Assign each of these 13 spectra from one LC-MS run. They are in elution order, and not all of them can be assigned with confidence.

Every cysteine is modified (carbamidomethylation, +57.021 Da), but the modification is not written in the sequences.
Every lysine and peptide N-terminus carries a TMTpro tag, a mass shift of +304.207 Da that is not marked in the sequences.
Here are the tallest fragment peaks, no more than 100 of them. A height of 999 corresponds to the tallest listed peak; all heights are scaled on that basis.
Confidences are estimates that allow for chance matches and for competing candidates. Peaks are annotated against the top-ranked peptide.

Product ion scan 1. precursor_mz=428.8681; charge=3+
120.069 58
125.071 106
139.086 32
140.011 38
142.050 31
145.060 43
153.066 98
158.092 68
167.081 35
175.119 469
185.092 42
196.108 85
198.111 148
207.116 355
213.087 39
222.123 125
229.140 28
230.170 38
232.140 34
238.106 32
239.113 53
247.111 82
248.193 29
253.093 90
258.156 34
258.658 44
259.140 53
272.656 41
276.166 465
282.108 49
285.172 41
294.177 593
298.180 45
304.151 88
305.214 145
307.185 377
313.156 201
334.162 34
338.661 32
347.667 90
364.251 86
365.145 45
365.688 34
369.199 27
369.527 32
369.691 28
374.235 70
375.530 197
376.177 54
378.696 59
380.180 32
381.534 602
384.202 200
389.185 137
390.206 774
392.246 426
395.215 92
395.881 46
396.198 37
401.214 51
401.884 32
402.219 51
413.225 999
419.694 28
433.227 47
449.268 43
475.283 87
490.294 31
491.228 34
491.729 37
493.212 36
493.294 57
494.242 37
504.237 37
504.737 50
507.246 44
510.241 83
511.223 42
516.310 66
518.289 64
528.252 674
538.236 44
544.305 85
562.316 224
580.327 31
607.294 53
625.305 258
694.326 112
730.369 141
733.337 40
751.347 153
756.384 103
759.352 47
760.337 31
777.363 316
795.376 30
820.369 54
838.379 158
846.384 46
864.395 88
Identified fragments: y1-NH3+ (158.092) | y1+ (175.119) | int PD-CO (185.092) | y3-H2O++ (198.111) | y3++ (207.116) | int PD (213.087) | int HT (239.113) | int DH (253.093) | y2-H2O+ (258.156) | y2-NH3+ (259.140) | y2+ (276.166) | y5-H2O++ (304.151) | intact tag (305.214) | y5++ (313.156) | y6-H3PO4++ (347.667) | a1+ (364.251) | b1+ (392.246) | y3-H2O+ (395.215) | y3-NH3+ (396.198) | y3+ (413.225) | b2-H2O+ (475.283) | b2+ (493.294) | y4-H2O+ (510.241) | y4-NH3+ (511.223) | y4+ (528.252) | b3-H3PO4+ (562.316) | y5-H2O+ (607.294) | y5+ (625.305) | y6-H3PO4+ (694.326) | y7-H3PO4+ (795.376)
Sequence: STS[+79.9663]PDHTR (0.99)
Molecular formula: C43[13C]7H83N14[15N]2O21P
Precursor error: -0.6 ppm

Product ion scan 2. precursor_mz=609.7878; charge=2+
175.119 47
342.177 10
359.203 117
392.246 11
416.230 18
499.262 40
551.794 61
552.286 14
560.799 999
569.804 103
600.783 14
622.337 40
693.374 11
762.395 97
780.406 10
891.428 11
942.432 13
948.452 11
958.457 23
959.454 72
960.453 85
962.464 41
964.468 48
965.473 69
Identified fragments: y1+ (175.119) | y3-NH3+ (342.177) | y3+ (359.203) | b1+ (392.246) | y5-H3PO4+ (499.262) | precursor-H3PO4++ (560.799) | precursor-H2O++ (600.783) | b3+ (622.337) | b4+ (693.374) | b5-H3PO4+ (762.395)
Sequence: STEAS[+79.9663]PSR (0.98)
Molecular formula: C40[13C]7H81N12[15N]2O21P
Precursor error: -0.3 ppm

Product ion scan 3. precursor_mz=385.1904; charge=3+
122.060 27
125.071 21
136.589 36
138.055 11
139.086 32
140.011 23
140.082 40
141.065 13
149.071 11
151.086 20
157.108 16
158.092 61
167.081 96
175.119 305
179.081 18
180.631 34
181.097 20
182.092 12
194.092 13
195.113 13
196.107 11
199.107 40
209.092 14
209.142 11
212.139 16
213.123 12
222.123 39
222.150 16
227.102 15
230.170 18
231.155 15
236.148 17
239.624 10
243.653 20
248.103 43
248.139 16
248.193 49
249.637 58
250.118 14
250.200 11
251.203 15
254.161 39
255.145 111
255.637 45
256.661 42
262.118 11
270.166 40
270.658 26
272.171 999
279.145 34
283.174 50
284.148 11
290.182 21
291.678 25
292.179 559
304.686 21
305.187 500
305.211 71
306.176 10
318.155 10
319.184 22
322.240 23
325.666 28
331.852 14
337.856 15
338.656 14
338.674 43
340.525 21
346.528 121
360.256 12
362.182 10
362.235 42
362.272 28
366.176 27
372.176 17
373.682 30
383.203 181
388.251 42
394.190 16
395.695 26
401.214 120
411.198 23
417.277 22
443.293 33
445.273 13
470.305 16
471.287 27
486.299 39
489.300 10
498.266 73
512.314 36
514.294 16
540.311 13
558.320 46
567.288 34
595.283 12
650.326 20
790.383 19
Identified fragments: y2++ (136.589) | y1-H2O+ (157.108) | y1-NH3+ (158.092) | y1+ (175.119) | y4++ (249.637) | y2-H2O+ (254.161) | y2-NH3+ (255.145) | y2+ (272.171) | y5-H3PO4++ (284.148) | intact tag (305.211) | y3-H2O+ (383.203) | y3+ (401.214) | b2-H2O+ (471.287) | b2+ (489.300) | y4+ (498.266) | b3-H3PO4+ (558.320) | y5-H3PO4+ (567.288)
Sequence: SPS[+79.9663]PEPR (0.85) / S[+79.9663]PSPEPR (0.10)
Too few site-determining ions to place the modification firmly.
Molecular formula: C40[13C]7H78N11[15N]2O18P
Precursor error: -0.6 ppm

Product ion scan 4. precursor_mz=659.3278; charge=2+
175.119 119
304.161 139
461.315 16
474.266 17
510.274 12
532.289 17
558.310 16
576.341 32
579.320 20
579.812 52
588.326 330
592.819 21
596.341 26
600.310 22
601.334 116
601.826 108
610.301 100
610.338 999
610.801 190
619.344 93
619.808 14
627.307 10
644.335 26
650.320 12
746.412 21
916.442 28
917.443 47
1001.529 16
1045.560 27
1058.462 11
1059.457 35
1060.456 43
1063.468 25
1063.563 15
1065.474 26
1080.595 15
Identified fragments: y1+ (175.119) | y2+ (304.161) | b1+ (461.315) | y4+ (474.266) | b2+ (576.341) | precursor-H3PO4++ (610.338) | y6-H3PO4+ (644.335) | precursor-H2O++ (650.320) | b4-H3PO4+ (746.412) | b7-H3PO4+ (1045.560)
Sequence: RDTS[+79.9663]GLER (0.65) / RDT[+79.9663]SGLER (0.30)
Too few site-determining ions to place the modification firmly.

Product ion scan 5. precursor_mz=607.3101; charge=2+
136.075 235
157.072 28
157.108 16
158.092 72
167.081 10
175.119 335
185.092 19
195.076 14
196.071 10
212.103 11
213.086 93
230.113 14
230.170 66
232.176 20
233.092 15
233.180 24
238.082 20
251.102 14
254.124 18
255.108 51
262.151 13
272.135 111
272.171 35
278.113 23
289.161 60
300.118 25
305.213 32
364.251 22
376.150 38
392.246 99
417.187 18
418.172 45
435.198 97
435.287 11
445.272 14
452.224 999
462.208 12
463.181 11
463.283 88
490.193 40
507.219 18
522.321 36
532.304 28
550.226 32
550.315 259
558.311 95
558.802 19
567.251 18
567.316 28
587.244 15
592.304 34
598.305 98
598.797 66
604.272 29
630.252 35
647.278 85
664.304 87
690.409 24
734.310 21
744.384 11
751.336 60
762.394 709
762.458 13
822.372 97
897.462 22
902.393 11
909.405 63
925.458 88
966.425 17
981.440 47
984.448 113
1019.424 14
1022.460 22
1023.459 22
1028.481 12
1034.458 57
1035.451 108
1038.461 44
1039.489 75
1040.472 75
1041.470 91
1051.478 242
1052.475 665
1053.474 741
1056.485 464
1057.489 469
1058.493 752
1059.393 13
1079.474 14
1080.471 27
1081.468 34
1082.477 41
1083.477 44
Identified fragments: Imm-Y (136.075) | y1-H2O+ (157.108) | y1-NH3+ (158.092) | int SP-H2O (167.081) | y1+ (175.119) | int SP (185.092) | int PD (213.086) | y2-NH3+ (272.135) | int YN (278.113) | y2+ (289.161) | int SPD (300.118) | intact tag (305.213) | a1+ (364.251) | int PDY (376.150) | b1+ (392.246) | y3-NH3+ (435.198) | a2+ (435.287) | b2-H2O+ (445.272) | y3+ (452.224) | int SPDY (463.181) | b2+ (463.283) | int PDYN (490.193) | a3+ (522.321) | b3-H2O+ (532.304) | y4-NH3+ (550.226) | b3+ (550.315) | y4+ (567.251) | precursor-H2O++ (598.305) | precursor-NH3++ (598.797) | y5-NH3+ (647.278) | y5+ (664.304) | y6-NH3+ (734.310) | b5-H2O+ (744.384) | y6+ (751.336) | b5+ (762.394) | y7+ (822.372) | a6+ (897.462) | b6+ (925.458)
Sequence: SASPDYNR (0.99)
Molecular formula: C45[13C]7H81N13[15N]2O18
Precursor error: -0.3 ppm

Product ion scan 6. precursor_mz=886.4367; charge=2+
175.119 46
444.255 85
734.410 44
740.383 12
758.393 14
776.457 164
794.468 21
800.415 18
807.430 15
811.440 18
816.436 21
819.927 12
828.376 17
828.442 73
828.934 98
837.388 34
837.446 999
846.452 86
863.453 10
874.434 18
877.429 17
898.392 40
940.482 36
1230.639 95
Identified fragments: y1+ (175.119) | y4+ (444.255) | b4+ (734.410) | y8-H3PO4+ (811.440) | precursor-H3PO4++ (837.446) | b5+ (863.453) | precursor-H2O++ (877.429) | y9-H3PO4+ (940.482) | b9-H3PO4+ (1230.639)
Sequence: ARSDEGQLS[+79.9663]PATR (0.90)
Molecular formula: C63[13C]7H120N21[15N]2O28P
Precursor error: +0.1 ppm

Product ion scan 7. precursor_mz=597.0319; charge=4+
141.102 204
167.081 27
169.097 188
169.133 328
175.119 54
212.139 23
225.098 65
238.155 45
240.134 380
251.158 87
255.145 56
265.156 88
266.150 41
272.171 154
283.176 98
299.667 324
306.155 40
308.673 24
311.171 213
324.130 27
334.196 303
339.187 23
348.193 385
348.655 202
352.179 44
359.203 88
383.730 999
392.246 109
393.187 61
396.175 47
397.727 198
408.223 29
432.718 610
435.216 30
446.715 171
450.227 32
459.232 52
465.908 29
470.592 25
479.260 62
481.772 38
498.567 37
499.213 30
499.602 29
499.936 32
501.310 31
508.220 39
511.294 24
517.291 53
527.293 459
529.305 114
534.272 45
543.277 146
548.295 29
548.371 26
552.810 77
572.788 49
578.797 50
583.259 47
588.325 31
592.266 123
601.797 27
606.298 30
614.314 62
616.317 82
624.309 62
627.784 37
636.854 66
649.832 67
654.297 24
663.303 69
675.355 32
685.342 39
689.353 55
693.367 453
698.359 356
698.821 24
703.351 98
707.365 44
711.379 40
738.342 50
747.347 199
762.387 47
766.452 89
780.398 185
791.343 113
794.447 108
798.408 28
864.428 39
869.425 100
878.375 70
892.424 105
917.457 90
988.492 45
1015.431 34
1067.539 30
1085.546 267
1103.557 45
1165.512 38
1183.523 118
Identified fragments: int PA-CO (141.102) | int PA (169.097) | y1+ (175.119) | int HS (225.098) | int PAA (240.134) | y2-NH3+ (255.145) | b2++ (265.156) | y2+ (272.171) | b3-H3PO4++ (299.667) | int PAH (306.155) | int PAAA (311.171) | b4-H3PO4++ (348.193) | b3++ (348.655) | y3+ (359.203) | b1+ (392.246) | int PAHS (393.187) | y7++ (396.175) | b5-H3PO4++ (397.727) | int PAAAP (408.223) | b5++ (446.715) | y9-H3PO4++ (459.232) | int PAAAPA (479.260) | b7-H3PO4++ (481.772) | y15+++ (498.567) | y9-H2O++ (499.213) | a2+ (501.310) | y9++ (508.220) | b2-H2O+ (511.294) | b8-H3PO4++ (517.291) | y5+ (527.293) | b2+ (529.305) | y11-H3PO4++ (543.277) | b9-H3PO4++ (552.810) | y12-H3PO4++ (578.797) | y11-H2O++ (583.259) | y11++ (592.266) | b9++ (601.797) | y13-H3PO4++ (614.314) | y12++ (627.784) | b11-H3PO4++ (636.854) | y14-H3PO4++ (649.832) | y13-H2O++ (654.297) | y13++ (663.303) | y7-H3PO4+ (693.367) | y15-H3PO4++ (698.359) | y14++ (698.821) | y15-H2O++ (738.342) | y15++ (747.347) | y8-H3PO4+ (780.398) | y7+ (791.343) | b5-H3PO4+ (794.447) | a5+ (864.428) | y8+ (878.375) | b5+ (892.424) | y9-H3PO4+ (917.457) | y10-H3PO4+ (988.492) | y9+ (1015.431) | y11-H3PO4+ (1085.546) | y11-H2O+ (1165.512) | y11+ (1183.523)
Sequence: SHS[+79.9663]PVPAAAPAHSPS[+79.9663]PASPR (0.99)
Molecular formula: C91[13C]7H156N28[15N]2O35P2
Precursor error: -0.6 ppm

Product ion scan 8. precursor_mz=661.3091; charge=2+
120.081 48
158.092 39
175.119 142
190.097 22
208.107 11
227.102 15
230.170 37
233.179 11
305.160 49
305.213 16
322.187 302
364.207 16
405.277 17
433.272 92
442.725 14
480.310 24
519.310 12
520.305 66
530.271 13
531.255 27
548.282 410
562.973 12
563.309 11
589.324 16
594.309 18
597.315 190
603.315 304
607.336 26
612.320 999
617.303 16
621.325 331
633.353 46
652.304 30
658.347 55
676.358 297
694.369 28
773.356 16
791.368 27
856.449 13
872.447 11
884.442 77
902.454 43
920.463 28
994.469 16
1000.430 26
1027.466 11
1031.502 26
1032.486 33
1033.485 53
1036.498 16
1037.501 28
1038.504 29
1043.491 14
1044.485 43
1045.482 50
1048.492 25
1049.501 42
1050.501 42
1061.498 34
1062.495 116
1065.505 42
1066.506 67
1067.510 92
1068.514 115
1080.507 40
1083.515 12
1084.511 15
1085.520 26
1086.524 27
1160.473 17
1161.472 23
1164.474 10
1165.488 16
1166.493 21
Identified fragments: Imm-F (120.081) | y1-NH3+ (158.092) | y1+ (175.119) | int PE (227.102) | y2-NH3+ (305.160) | intact tag (305.213) | y2+ (322.187) | a1+ (405.277) | b1+ (433.272) | b2+ (520.305) | y4-H2O+ (530.271) | y4-NH3+ (531.255) | y4+ (548.282) | b3-H2O+ (589.324) | b3+ (607.336) | precursor-H3PO4++ (612.320) | y5-H3PO4+ (617.303) | precursor-H2O++ (652.304) | b4-H3PO4+ (676.358) | y7-H3PO4+ (791.368) | b6-H3PO4+ (902.454) | b6+ (1000.430)
Sequence: QSSS[+79.9663]PEFR (0.99)
Molecular formula: C47[13C]7H86N13[15N]2O21P
Precursor error: +0.0 ppm

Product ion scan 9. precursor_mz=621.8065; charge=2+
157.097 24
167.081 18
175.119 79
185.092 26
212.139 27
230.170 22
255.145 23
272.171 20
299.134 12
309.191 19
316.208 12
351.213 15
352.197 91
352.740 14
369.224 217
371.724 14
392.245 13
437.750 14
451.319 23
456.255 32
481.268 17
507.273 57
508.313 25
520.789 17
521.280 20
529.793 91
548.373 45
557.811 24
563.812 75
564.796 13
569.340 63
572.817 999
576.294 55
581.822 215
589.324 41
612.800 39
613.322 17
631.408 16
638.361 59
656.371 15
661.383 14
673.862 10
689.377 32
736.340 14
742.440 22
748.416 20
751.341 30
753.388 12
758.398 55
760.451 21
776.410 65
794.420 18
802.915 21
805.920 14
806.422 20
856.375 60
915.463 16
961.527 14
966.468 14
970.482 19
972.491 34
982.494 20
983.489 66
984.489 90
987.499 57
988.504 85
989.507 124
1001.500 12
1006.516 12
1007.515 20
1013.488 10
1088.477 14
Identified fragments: int SP-CO (157.097) | int SP-H2O (167.081) | y1+ (175.119) | int SP (185.092) | y2-NH3+ (255.145) | y2+ (272.171) | y3-H2O+ (351.213) | y3-NH3+ (352.197) | y3+ (369.224) | b1+ (392.245) | y4+ (456.255) | b2+ (507.273) | y5+ (569.340) | precursor-H3PO4++ (572.817) | b3-H3PO4+ (576.294) | precursor-H2O++ (612.800) | y6-H3PO4+ (638.361) | b4-H3PO4+ (689.377) | y6+ (736.340) | y7-H3PO4+ (753.388) | b5-H3PO4+ (776.410) | b5-H2O+ (856.375)
Sequence: SDS[+79.9663]LSPPR (0.99)
Molecular formula: C43[13C]7H85N12[15N]2O20P
Precursor error: +0.5 ppm

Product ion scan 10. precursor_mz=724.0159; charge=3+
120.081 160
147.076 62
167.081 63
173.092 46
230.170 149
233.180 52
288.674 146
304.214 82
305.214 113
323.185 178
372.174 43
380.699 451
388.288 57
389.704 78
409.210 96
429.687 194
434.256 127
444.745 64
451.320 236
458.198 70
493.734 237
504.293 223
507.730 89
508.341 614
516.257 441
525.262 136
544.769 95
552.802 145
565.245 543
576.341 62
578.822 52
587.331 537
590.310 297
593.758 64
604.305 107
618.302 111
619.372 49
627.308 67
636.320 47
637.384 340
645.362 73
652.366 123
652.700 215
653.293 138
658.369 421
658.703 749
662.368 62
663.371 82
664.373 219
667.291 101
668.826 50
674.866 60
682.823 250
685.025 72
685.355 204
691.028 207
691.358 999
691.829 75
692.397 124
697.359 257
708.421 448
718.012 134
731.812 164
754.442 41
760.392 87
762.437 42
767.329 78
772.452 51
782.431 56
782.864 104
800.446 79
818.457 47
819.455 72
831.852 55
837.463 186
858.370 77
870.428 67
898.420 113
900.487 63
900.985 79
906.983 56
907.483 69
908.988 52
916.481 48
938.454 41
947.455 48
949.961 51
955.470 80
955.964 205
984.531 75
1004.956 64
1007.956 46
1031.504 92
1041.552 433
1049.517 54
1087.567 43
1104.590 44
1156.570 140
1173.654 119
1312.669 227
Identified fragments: Imm-F (120.081) | b2++ (288.674) | intact tag (305.214) | b3-H3PO4++ (323.185) | b3++ (372.174) | b4-H3PO4++ (380.699) | b5-H3PO4++ (409.210) | b4++ (429.687) | y1+ (451.320) | b5++ (458.198) | b6++ (507.730) | y2+ (508.341) | b7-H3PO4++ (516.257) | b8-H3PO4++ (544.769) | b7++ (565.245) | b2+ (576.341) | b8++ (593.758) | b9-H3PO4++ (618.302) | y3-H2O+ (619.372) | y3+ (637.384) | b3-H3PO4+ (645.362) | b9++ (667.291) | b10-H3PO4++ (682.823) | precursor-H3PO4+++ (691.358) | y4+ (708.421) | precursor-H2O+++ (718.012) | b10++ (731.812) | b4-H3PO4+ (760.392) | b11++ (767.329) | b12-H3PO4++ (782.864) | y5-H2O+ (819.455) | b12++ (831.852) | y5+ (837.463) | b4+ (858.370) | b6-H3PO4+ (916.481) | y6+ (984.531) | b7-H3PO4+ (1031.504) | y7+ (1041.552) | y8+ (1156.570) | y10+ (1312.669)
Sequence: RDS[+79.9663]DGVDGFEAEGK (0.99)
Molecular formula: C76[13C]14H143N20[15N]4O35P
Precursor error: +1.0 ppm

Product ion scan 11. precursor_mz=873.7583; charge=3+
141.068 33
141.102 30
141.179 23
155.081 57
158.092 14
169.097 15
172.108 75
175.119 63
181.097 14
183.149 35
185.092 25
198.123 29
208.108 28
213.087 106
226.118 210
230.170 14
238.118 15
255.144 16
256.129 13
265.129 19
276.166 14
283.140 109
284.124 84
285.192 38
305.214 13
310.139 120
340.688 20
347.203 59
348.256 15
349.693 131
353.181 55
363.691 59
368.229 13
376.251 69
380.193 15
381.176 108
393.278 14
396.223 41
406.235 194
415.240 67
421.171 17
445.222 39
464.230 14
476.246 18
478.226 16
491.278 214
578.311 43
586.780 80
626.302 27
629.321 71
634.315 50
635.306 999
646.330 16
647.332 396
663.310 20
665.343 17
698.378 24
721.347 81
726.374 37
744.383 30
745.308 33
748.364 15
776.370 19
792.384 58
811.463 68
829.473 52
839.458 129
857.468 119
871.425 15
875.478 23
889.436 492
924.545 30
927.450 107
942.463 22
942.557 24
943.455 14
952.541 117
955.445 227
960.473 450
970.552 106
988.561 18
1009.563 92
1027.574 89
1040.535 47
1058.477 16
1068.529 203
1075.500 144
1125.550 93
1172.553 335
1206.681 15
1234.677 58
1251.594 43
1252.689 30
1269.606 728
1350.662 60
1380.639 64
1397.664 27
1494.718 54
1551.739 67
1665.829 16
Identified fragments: int AP-CO (141.102) | int GP (155.081) | y1-NH3+ (158.092) | int AP (169.097) | y1+ (175.119) | int PD-CO (185.092) | int PQ-CO (198.123) | int PD (213.087) | int PQ (226.118) | int PAS-H2O (238.118) | int PAS (256.129) | y2+ (276.166) | int GPQ (283.140) | int PDA (284.124) | intact tag (305.214) | int PPD (310.139) | y3+ (347.203) | a1+ (348.256) | b1+ (376.251) | int GPQP (380.193) | int PPDA (381.176) | int LGPQ (396.223) | y9++ (445.222) | y4+ (476.246) | int PPDAP (478.226) | b2+ (491.278) | b3+ (578.311) | y12++ (586.780) | y13-H2O++ (626.302) | y6+ (634.315) | y13++ (635.306) | b4-H3PO4+ (647.332) | y7+ (721.347) | b5-H3PO4+ (744.383) | b4+ (745.308) | y16++ (776.370) | y8+ (792.384) | b6-H3PO4+ (857.468) | y9-H2O+ (871.425) | y9+ (889.436) | a6+ (927.450) | y10-H2O+ (942.463) | y10-NH3+ (943.455) | b6+ (955.445) | y10+ (960.473) | b7-H3PO4+ (970.552) | b8-H3PO4+ (1027.574) | a7+ (1040.535) | y11-NH3+ (1058.477) | b7+ (1068.529) | y11+ (1075.500) | b8+ (1125.550) | y12+ (1172.553) | y13-H2O+ (1251.594) | b10-H3PO4+ (1252.689) | y13+ (1269.606) | b10+ (1350.662) | y14-NH3+ (1380.639) | y14+ (1397.664) | y15+ (1494.718) | y16+ (1551.739)
Sequence: ADSS[+79.9663]PILGPQPPDAPASGTEATR (0.99)
Molecular formula: C102[13C]7H177N28[15N]2O42P
Precursor error: -0.7 ppm

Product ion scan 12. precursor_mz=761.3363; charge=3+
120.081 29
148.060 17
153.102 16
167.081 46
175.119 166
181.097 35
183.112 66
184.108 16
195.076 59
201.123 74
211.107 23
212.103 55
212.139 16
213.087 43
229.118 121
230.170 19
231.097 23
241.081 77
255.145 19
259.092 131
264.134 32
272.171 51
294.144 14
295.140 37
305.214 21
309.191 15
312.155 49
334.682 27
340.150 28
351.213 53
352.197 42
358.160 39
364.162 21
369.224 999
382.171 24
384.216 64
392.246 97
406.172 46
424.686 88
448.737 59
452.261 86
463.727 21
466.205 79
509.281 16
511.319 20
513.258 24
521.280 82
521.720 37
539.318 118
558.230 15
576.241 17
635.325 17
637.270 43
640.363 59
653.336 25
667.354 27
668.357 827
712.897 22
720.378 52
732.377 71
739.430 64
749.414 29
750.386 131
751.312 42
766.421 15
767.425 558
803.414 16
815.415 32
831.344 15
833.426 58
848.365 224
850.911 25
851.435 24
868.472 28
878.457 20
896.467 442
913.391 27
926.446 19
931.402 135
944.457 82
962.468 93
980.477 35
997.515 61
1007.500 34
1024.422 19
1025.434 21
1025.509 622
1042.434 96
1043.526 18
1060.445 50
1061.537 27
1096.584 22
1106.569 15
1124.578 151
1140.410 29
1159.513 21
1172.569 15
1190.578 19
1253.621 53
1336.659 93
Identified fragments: Imm-F (120.081) | y1+ (175.119) | int PN-CO (184.108) | int EV-CO (201.123) | int EV-H2O (211.107) | int PN (212.103) | int EV (229.118) | int EE-CO (231.097) | int EE-H2O (241.081) | y2-NH3+ (255.145) | int EE (259.092) | y2+ (272.171) | intact tag (305.214) | int EVE-H2O (340.150) | y3-H2O+ (351.213) | y3-NH3+ (352.197) | int EVE (358.160) | y3+ (369.224) | b1+ (392.246) | y7++ (424.686) | y4-H3PO4+ (452.261) | y8-H3PO4++ (466.205) | a2+ (511.319) | b2+ (539.318) | y5+ (637.270) | a3+ (640.363) | y6-H3PO4+ (653.336) | b3+ (668.357) | a4+ (739.430) | b4-H2O+ (749.414) | y7-H3PO4+ (750.386) | y6+ (751.312) | b4+ (767.425) | y7-NH3+ (831.344) | y7+ (848.365) | a5+ (868.472) | b5-H2O+ (878.457) | b5+ (896.467) | y8-H3PO4+ (931.402) | a6+ (997.515) | b6-H2O+ (1007.500) | b6+ (1025.509) | y9-H3PO4+ (1060.445) | a7+ (1096.584) | b7-H2O+ (1106.569) | b7+ (1124.578) | y9-H2O+ (1140.410) | y10-H3PO4+ (1159.513) | b8+ (1253.621) | b9-H3PO4+ (1336.659)
Sequence: SFEVEEVET[+79.9663]PNST[+79.9663]PPR (0.95)
Molecular formula: C86[13C]7H147N21[15N]2O39P2
Precursor error: -0.3 ppm

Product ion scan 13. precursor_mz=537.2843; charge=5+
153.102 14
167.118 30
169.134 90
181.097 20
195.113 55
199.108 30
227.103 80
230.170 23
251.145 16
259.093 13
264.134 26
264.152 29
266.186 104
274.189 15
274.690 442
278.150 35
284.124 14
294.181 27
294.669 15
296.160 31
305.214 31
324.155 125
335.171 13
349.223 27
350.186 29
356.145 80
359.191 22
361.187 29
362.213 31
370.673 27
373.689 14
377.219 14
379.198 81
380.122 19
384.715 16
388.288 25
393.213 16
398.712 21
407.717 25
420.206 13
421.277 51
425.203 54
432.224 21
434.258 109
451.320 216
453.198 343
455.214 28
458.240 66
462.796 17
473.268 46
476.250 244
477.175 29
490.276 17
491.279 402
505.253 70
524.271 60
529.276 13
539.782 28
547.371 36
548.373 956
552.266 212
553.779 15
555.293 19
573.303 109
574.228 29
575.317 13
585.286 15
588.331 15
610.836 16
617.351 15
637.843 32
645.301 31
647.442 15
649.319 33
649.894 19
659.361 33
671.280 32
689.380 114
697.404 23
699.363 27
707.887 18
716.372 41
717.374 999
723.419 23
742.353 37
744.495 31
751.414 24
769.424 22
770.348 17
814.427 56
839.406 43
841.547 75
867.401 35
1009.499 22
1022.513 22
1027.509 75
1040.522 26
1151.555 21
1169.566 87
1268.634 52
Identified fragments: int PP-CO (167.118) | int PT-H2O (181.097) | int PP (195.113) | int PT (199.108) | int PE (227.103) | int EE (259.093) | y2++ (274.690) | int PPT-H2O (278.150) | int GPE (284.124) | int VPP (294.181) | int PPT (296.160) | intact tag (305.214) | int PEP (324.155) | int PEE (356.145) | int PTT[+79.9663] (380.122) | int PPPT (393.213) | y5++ (421.277) | b1+ (434.258) | y1+ (451.320) | int EPPE (453.198) | int PEEV (455.214) | y6-H3PO4++ (462.796) | b2-H2O+ (473.268) | int PPTT[+79.9663] (477.175) | b2+ (491.279) | y2+ (548.373) | int PPEEV (552.266) | int PPPTT[+79.9663] (574.228) | b3+ (588.331) | y8++ (610.836) | y3+ (647.442) | int PPEEVP (649.319) | y9++ (659.361) | int PPPTT[+79.9663]P (671.280) | a4+ (689.380) | b4-H2O+ (699.363) | y10++ (707.887) | b4+ (717.374) | y4+ (744.495) | b5+ (814.427) | y5+ (841.547) | b7-H2O+ (1022.513) | b7+ (1040.522) | b8-H2O+ (1151.555) | b8+ (1169.566) | b9+ (1268.634)
Sequence: EGPEPPEEVPPPTT[+79.9663]PPVPK (0.95)
Molecular formula: C107[13C]14H191N22[15N]4O39P
Precursor error: +0.0 ppm

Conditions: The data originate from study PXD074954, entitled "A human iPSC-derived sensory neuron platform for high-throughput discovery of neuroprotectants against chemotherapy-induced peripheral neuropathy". Species sampled: Homo sapiens. Sample conditions: run type: fraction series; extract: Fe-NTA phosphopeptide enrichment; fraction: 7. Protease for the digest: trypsin. MS instrument: Orbitrap Ascend | fragmentation: HCD.